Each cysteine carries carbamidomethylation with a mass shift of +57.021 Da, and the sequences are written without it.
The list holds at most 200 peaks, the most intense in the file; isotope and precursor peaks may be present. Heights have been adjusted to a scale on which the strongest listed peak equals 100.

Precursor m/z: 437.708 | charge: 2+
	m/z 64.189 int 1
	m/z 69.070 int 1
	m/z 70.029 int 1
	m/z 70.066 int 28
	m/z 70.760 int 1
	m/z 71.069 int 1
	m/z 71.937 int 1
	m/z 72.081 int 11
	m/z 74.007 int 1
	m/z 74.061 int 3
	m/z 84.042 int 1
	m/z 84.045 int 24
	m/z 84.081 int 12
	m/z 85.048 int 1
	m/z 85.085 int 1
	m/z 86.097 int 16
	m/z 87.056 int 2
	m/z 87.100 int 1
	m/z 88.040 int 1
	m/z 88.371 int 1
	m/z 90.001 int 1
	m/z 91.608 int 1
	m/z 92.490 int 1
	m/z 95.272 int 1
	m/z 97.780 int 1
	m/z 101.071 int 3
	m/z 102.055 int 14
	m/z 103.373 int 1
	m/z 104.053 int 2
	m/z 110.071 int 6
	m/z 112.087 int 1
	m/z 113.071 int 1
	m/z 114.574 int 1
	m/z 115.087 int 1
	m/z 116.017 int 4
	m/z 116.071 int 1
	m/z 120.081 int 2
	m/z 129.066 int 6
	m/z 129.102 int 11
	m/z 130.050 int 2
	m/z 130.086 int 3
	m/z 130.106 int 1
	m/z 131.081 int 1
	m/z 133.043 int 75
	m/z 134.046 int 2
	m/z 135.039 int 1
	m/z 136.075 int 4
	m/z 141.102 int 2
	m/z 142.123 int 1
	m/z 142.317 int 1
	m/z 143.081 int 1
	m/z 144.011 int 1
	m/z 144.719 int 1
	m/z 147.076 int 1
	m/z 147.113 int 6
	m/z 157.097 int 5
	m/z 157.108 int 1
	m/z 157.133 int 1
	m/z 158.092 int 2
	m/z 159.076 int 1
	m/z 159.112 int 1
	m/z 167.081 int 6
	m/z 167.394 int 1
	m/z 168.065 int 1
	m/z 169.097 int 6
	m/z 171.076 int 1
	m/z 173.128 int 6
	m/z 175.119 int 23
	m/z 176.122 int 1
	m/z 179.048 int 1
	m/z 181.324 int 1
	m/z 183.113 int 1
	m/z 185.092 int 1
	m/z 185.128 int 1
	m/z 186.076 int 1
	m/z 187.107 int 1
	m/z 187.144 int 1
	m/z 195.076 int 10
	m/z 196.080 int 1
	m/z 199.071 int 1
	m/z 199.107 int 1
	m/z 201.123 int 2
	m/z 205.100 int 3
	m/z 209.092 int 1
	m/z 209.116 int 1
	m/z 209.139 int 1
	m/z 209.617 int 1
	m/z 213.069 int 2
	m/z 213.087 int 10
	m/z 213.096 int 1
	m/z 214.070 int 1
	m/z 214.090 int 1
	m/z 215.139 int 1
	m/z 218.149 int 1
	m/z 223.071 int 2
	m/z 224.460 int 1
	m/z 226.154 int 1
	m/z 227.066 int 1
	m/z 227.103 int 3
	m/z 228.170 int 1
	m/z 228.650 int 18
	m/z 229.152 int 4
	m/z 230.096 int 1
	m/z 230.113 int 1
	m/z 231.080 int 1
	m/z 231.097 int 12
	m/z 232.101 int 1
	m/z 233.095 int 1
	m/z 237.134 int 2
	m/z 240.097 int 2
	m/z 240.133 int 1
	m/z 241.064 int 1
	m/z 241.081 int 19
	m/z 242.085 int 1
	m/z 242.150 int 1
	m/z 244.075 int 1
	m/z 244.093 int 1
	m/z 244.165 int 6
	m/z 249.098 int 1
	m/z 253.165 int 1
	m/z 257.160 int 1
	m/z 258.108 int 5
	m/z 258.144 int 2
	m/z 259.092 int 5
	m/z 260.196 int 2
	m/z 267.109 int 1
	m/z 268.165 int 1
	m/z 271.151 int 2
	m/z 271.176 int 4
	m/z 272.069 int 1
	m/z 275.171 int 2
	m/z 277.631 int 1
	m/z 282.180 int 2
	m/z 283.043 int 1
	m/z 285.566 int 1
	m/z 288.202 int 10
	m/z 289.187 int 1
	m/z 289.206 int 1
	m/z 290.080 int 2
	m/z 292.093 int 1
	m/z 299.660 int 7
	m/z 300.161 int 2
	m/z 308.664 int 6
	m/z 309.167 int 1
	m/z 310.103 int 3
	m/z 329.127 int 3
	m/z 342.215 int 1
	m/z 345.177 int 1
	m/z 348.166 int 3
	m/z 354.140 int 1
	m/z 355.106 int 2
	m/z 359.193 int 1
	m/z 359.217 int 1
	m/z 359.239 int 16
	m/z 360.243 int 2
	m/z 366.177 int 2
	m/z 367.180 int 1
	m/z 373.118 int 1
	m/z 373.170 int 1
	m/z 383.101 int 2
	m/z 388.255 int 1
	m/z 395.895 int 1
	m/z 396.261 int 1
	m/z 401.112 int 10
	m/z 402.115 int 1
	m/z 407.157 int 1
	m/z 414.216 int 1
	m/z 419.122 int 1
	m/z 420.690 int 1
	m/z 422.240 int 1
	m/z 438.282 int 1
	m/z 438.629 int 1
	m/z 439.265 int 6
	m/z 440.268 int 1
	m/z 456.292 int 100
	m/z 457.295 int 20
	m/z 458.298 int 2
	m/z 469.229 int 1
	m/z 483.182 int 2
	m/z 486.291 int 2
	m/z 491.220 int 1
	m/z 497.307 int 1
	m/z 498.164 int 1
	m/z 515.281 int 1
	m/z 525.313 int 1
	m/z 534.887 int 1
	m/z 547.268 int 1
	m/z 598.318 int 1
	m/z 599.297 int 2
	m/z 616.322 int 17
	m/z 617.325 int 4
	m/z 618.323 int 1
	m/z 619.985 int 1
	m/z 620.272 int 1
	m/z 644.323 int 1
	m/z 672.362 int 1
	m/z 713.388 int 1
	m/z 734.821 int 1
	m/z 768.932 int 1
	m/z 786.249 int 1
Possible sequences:
- EECPAIR [99%]
Mods: only the fixed ones
Calculated mass: 873.4015 Da
Share of listed intensity explained: 64%
Bond coverage: 5 of 6
Precursor neutral mass: 873.401 Da
Matched peaks: 456.292: y4, 133.043: imm C(cam), 70.066: imm P, 84.045: imm E-18, 175.119: y1, 457.295: y4 M+1, 241.081: b2-18, 228.650: y4^2, 616.322: y5, 359.239: y3, 86.097: imm L/I, 102.055: a1, 231.097: a2, 288.202: y2, 401.112: b3-18, 169.097: internal PA, 308.664: y5^2, 259.092: b2, 271.176: y2-17, 229.152: y4^2 M+1, 617.325: y5 M+1, 329.127: internal CPA, 360.243: y3 M+1, 141.102: internal PA-28, 134.046: imm C(cam) M+1, 282.180: internal PAI, 599.297: y5-17, 158.092: y1-17, 290.080: internal EC, 458.298: y4 M+2, 402.115: b3-18 M+1, 185.128: internal AI, 176.122: y1 M+1, 232.101: a2 M+1, 309.167: y5^2 M+1, 87.100: imm L/I M+1, 242.085: b2-18 M+1, 112.087: imm R-17, 342.215: y3-17, 85.048: imm E-18 M+1, 71.069: imm P M+1, 498.164: b4-18, 419.122: b3, 438.282: y4-18, 272.069: internal EC-18, 618.323: y5 M+2, 157.133: internal AI-28, 157.108: y1-18, 289.206: y2 M+1

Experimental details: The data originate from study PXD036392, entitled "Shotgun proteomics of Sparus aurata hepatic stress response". Organism of origin: Sparus aurata. Sample conditions: material: liver; trial: net handling; time: 45 days. Enzymatic digestion was performed using trypsin. Source instrument: Q Exactive.